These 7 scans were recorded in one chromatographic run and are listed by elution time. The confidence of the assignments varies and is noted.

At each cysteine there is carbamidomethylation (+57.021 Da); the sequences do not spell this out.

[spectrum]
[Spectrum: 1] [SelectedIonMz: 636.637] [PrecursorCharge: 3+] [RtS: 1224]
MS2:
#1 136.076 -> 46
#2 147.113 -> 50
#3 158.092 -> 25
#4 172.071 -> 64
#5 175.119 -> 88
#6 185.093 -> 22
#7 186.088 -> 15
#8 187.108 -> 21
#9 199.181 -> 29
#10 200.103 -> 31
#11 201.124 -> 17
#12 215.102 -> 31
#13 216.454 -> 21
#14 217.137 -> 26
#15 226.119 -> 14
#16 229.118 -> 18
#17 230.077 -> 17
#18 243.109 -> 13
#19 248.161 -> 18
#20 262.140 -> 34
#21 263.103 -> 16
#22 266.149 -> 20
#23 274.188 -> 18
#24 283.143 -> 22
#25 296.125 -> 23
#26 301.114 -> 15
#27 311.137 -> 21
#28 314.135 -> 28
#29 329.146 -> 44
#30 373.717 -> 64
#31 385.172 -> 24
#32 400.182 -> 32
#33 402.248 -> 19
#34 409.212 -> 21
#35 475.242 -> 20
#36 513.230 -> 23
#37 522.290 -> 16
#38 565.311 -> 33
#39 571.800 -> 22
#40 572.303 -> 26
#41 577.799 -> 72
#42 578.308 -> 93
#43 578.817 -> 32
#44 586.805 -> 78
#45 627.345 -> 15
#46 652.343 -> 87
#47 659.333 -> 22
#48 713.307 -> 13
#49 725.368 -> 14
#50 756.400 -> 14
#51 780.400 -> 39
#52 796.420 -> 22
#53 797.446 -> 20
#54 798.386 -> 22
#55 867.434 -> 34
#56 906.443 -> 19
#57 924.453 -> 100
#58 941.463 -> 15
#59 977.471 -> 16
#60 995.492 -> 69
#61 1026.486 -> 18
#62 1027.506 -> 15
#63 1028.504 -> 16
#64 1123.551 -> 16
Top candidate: VDNAPSEAQAGSQSYQVR with an M+1 precursor
Confidence in the match: 99%
Also possible: none found
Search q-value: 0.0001; Protein: Synaptotagmin (EmuJ_000470900, A0A068Y5C2); Protein positions: 214-231; Organism: Echinococcus multilocularis; Order not shown by the fragments: V1-D2, P5-E7
Annotation:
136.08 → imm. Y
158.09 → y1-NH3
175.12 → y1
187.11 → a2
215.10 → b2
274.19 → y2
296.13 → int. PSE-H2O
301.11 → int. DNA
311.14 → b3-H2O
314.14 → int. PSE
329.15 → b3
385.17 → int. APSE
400.18 → b4
402.25 → y3
513.23 → int. PSEAQ
565.31 → y4
652.34 → y5
713.31 → b7
780.40 → y6
867.43 → y7
906.44 → y8-H2O
924.45 → y8
977.47 → y9-H2O
995.49 → y9
1123.55 → y10

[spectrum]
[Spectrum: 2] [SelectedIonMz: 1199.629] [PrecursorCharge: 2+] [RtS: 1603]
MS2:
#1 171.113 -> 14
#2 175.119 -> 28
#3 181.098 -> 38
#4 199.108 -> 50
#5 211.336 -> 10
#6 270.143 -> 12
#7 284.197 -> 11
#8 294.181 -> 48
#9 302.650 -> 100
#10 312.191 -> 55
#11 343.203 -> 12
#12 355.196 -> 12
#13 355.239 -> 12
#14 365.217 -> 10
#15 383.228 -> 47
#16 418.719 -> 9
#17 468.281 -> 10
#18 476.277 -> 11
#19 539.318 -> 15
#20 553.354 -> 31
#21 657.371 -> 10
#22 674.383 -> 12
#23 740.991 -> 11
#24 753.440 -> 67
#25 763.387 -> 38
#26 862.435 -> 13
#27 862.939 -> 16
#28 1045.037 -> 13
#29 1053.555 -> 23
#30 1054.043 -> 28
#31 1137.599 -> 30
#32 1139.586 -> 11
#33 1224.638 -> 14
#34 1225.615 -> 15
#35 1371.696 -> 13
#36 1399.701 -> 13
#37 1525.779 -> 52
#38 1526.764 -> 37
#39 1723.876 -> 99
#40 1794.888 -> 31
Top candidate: YKPTIAPTPGFSPTADAEHLKR with an M+1 precursor
Confidence in the match: 90%
Also possible: none found
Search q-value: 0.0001; Protein: Annexin (EmuJ_000925300, A0A068YE52); Protein positions: 34-55; Organism: Echinococcus multilocularis; Order not shown by the fragments: Y1-K2, P3-I5, P7-T8, P9-G10, P13-D16, A17-E18, H19-K21
Annotation:
171.11 → int. PT-CO
175.12 → y1
181.10 → int. PT-H2O
199.11 → int. PT
270.14 → int. APT
294.18 → int. PTI-H2O
312.19 → int. PTI
383.23 → int. PTIA
553.35 → y4
657.37 → b6-NH3
674.38 → b6
753.44 → y6
763.39 → y14 2+
862.44 → y16 2+
862.94 → y16 2+ 13C
1045.04 → y20-NH3 2+
1053.56 → y20 2+
1137.60 → y10
1224.64 → y11
1371.70 → y12
1525.78 → y14
1723.88 → y16
1794.89 → y17

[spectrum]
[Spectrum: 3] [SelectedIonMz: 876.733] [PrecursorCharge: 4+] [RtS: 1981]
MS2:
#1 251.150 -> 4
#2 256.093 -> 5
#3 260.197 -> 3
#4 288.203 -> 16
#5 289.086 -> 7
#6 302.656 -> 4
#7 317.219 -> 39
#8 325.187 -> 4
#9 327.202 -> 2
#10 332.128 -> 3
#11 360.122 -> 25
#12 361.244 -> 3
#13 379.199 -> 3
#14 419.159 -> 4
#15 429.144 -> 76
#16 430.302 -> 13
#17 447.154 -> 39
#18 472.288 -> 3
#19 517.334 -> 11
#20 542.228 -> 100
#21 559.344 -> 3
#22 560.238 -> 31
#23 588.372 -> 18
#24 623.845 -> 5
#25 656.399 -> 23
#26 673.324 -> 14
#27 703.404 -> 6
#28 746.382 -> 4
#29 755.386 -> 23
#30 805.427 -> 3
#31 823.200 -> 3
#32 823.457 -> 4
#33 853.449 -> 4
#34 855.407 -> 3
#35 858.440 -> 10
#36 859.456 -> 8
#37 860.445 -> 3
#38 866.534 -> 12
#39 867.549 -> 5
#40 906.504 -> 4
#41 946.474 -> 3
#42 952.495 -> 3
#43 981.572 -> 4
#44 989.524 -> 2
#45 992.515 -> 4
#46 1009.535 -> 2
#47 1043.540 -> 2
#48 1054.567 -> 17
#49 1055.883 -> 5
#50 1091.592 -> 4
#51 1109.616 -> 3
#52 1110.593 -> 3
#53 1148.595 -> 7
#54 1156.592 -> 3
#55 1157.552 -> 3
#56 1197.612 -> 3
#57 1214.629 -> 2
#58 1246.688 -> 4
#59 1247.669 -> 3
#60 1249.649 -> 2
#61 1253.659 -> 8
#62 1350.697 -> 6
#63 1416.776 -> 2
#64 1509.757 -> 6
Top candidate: NVKPVAGPLREGDASVTPNIAGLHQDPLPPTTIK with an M+1 precursor
Confidence in the match: 80%
Also possible: N[Deamidated]VKPVAGPLREGDASVTPNIAGLHQDPLPPTTIK - 10%
Either deamidation, or the instrument picked a heavier isotope.
Protein: Vacuolar protein sorting associated protein VTA1 (A0A068YAL4); Protein positions: 155-188; Organism: Echinococcus multilocularis
Annotation, taking the likeliest candidate:
260.20 → y2
325.19 → b3-NH3
361.24 → y3
559.34 → y5
623.85 → y11 2+
656.40 → y6
823.20 → y32 4+
823.46 → y32 4+ 13C
866.53 → y8
906.50 → y17 2+
981.57 → y9
1054.57 → y31 3+
1109.62 → y10
1246.69 → y11
1416.78 → y13

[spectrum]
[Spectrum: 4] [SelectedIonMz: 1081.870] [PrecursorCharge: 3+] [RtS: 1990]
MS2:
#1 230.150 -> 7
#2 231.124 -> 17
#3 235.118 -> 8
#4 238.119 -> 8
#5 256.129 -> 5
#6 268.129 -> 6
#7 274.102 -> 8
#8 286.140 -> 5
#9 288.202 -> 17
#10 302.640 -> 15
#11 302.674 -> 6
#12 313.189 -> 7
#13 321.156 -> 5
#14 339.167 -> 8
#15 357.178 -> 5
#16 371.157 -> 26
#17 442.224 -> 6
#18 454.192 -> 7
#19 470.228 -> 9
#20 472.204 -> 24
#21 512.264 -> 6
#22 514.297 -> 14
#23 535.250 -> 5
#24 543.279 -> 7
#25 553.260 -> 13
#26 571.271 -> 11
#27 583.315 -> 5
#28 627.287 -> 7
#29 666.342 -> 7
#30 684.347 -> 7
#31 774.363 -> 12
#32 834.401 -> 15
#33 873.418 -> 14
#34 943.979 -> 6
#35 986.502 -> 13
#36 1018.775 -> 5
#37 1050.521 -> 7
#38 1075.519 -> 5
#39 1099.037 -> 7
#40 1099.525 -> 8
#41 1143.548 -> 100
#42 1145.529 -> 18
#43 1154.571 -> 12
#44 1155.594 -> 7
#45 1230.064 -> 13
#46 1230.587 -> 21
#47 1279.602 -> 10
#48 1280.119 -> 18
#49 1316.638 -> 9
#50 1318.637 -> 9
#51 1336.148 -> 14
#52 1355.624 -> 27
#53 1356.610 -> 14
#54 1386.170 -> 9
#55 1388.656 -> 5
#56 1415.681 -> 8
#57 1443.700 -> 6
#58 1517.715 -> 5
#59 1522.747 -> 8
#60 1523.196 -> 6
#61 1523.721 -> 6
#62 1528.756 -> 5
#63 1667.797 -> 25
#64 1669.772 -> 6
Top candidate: TPSADVLVFDYTKHPSKPDPSGVCEPELR with an M+2 precursor
Confidence in the match: 90%
Also possible: none found
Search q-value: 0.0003; Protein: Retinoblastoma binding protein 4 (EmuJ_000088600, A0A087VXX2); Protein positions: 143-171; Organism: Echinococcus multilocularis; Order not shown by the fragments: T1-S3, F9-D10, Y11-H14, P15-K17, P18-D19, P20-E25, P26-E27, L28-R29
Annotation:
230.15 → int. TK
235.12 → int. HP
238.12 → int. PSA-H2O
256.13 → int. PSA
268.13 → b3-H2O
274.10 → int. SAD
286.14 → b3
288.20 → y2
339.17 → b4-H2O
357.18 → b4
371.16 → int. PSAD
454.19 → b5-H2O
472.20 → b5
514.30 → y4
543.28 → a6
553.26 → b6-H2O
571.27 → b6
666.34 → b7-H2O
684.35 → b7
834.40 → y15 2+
943.98 → b17 2+
1075.52 → precursor-NH3 3+
1099.04 → y19 2+
1143.55 → y10
1230.06 → y21 2+
1279.60 → y22 2+
1336.15 → y23 2+
1355.62 → y12
1667.80 → y15

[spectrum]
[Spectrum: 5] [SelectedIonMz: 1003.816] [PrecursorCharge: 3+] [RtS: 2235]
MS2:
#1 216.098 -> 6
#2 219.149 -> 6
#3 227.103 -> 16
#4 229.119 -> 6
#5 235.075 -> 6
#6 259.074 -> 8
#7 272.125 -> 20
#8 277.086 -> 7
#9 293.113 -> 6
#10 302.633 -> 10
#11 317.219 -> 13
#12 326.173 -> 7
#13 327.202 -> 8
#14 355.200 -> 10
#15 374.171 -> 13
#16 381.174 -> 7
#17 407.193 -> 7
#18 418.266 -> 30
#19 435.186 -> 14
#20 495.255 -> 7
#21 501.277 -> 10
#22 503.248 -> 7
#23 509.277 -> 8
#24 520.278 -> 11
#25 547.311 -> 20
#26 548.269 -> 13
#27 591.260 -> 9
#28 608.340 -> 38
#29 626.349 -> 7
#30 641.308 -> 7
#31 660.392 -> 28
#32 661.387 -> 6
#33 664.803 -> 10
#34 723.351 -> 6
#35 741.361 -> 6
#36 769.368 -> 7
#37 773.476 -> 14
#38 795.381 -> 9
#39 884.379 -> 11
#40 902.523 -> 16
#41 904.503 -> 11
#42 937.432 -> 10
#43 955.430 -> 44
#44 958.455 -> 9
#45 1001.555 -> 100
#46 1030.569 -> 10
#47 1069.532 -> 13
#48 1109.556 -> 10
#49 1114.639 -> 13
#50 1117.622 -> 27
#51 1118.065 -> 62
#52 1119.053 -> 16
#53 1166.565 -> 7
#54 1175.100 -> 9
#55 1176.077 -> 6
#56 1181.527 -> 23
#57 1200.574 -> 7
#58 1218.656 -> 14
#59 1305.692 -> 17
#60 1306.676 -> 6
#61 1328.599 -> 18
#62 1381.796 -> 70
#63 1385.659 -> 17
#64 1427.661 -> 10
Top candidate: MTASIHQDAPEFVEM[Oxidation]STSQEILETGIK with an M+1 precursor
Confidence in the match: 99%
Also possible: none found
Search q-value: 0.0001; Protein: ATP synthase subunit beta (EmuJ_000752000, A0A068YCF1); Protein positions: 154-180; Organism: Echinococcus multilocularis; Order not shown by the fragments: M1-H6, D8-A9, P10-E11, E14-M15, G25-K27
Annotation:
317.22 → y3
374.17 → int. PEF
418.27 → y4
547.31 → y5
591.26 → b11 2+
641.31 → b6
660.39 → y6
664.80 → b12 2+
769.37 → b7
773.48 → y7
902.52 → y8
955.43 → b9
1030.57 → y9
1117.62 → y10
1181.53 → b11
1218.66 → y11
1305.69 → y12
1328.60 → b12
1427.66 → b13

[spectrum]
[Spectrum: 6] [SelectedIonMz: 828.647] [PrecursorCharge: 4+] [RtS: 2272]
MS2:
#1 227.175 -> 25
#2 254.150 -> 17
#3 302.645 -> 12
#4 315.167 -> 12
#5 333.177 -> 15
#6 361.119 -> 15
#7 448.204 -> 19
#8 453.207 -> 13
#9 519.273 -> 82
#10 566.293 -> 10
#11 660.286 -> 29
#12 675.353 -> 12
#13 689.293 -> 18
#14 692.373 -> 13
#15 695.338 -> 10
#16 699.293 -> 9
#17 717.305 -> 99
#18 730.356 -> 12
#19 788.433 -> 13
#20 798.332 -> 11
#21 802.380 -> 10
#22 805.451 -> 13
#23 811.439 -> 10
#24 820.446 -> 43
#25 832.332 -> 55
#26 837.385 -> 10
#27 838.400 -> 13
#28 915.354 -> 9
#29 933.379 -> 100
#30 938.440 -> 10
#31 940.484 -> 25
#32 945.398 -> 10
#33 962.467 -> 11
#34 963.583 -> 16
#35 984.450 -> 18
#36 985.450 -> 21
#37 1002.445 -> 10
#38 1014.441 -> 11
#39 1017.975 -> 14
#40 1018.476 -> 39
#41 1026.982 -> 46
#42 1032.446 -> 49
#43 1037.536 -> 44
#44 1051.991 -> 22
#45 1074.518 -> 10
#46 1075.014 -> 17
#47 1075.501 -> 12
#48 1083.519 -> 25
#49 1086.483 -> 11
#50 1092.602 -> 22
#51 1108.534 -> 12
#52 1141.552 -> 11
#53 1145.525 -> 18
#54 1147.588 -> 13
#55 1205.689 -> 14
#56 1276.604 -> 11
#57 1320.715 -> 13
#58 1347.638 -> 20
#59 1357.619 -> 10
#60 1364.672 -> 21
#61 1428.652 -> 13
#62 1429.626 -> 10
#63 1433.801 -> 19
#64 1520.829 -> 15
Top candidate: QLVDHVLTEEEAKAECAEILVTDGPDDEGK with an M+1 precursor
Confidence in the match: 90%
Also possible: none found
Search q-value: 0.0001; Protein: Ubiquinol cytochrome c reductase cytochrome c1 (EmuJ_000190600, A0A087W082); Protein positions: 101-130; Organism: Echinococcus multilocularis; Order not shown by the fragments: Q1-V6, T8-A12, K13-A17, P25-D26, E28-K30
Annotation:
227.18 → int. IL
315.17 → y3-H2O
333.18 → y3
361.12 → int. AEC
448.20 → y4
660.29 → y6
675.35 → b6-NH3
692.37 → b6
699.29 → y7-H2O
717.31 → y7
788.43 → b7-NH3
805.45 → b7
832.33 → y8
933.38 → y9
962.47 → b17 2+
1014.44 → y10-H2O
1017.98 → b18-H2O 2+
1018.48 → b18-NH3 2+
1026.98 → b18 2+
1032.45 → y10
1074.52 → b19-H2O 2+
1075.01 → b19-NH3 2+
1083.52 → b19 2+
1145.53 → y11
1276.60 → b11-NH3
1347.64 → b12-NH3
1364.67 → b12

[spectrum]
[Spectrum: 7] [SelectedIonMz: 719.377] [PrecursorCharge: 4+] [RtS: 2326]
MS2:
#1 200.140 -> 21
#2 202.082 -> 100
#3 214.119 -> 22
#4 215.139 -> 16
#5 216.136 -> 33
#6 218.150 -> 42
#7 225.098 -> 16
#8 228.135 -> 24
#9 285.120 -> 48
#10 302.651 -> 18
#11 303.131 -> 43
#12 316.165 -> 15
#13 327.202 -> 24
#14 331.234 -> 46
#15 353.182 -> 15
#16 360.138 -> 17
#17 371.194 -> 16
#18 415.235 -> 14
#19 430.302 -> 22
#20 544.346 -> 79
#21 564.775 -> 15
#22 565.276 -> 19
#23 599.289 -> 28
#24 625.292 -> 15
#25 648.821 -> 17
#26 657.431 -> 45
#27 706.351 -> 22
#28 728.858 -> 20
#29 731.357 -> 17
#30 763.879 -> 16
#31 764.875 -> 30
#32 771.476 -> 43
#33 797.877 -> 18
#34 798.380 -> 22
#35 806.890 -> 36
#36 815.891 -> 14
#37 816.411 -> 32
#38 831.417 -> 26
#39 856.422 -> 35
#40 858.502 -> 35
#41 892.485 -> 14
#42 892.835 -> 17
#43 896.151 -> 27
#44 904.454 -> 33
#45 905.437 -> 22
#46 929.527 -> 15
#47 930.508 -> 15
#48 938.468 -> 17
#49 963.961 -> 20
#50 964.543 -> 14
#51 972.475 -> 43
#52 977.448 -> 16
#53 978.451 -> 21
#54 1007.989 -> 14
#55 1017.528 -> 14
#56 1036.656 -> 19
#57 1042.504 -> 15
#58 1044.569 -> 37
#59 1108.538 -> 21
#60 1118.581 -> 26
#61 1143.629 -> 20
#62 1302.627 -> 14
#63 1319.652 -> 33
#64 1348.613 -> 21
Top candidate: SNTISAFDRDLVHSSVVDASNINVLAK with an M+2 precursor
Confidence in the match: 99%
Also possible: none found
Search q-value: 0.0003; Protein: deoxyribose-phosphate aldolase (EmuJ_000162000, A0A087W010); Protein positions: 3-29; Organism: Echinococcus multilocularis; Order not shown by the fragments: S1-N2, I4-V12, A26-K27
Annotation:
200.14 → y2-H2O
202.08 → b2
214.12 → int. NV
215.14 → int. TI
218.15 → y2
225.10 → int. HS
228.14 → int. NI
285.12 → b3-H2O
303.13 → b3
327.20 → int. INV
331.23 → y3
430.30 → y4
544.35 → y5
657.43 → y6
728.86 → b13 2+
763.88 → b14-NH3 2+
771.48 → y7
806.89 → b15-H2O 2+
815.89 → b15 2+
856.42 → b16-H2O 2+
858.50 → y8
929.53 → y9
963.96 → b18-NH3 2+
972.48 → b18 2+
1007.99 → b19 2+
1042.50 → b20-H2O 2+
1044.57 → y10
1108.54 → b21 2+
1143.63 → y11
1302.63 → b12-NH3
1319.65 → b12

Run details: Species: Echinococcus multilocularis. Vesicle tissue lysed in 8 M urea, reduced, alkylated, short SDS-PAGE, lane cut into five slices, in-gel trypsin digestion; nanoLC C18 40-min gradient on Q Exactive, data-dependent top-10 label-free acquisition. The sample: material: metacestode vesicle tissue; method: nanoLC C18, Q Exactive, data-dependent label-free. The digestion used trypsin. The fragmentation method was HCD.